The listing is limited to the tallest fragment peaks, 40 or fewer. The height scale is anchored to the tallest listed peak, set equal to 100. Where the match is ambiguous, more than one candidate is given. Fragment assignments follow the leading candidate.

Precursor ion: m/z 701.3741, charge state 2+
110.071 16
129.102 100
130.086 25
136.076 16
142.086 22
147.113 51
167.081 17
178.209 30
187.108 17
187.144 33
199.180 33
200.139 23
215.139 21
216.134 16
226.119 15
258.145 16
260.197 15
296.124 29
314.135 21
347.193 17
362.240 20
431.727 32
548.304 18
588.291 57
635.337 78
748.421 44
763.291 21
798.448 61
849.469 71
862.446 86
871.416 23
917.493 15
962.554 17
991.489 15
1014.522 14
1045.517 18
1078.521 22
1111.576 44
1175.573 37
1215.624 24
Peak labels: nothing assigned
Top hit: unknown

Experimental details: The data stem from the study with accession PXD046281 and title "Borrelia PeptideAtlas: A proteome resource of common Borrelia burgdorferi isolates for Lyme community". The sample was sourced from Borreliella burgdorferi. Sample conditions: run type: fraction series; strain: B31-5A4; extract: total proteome, high pH reversed-phase fractionation; fraction: fraction 1.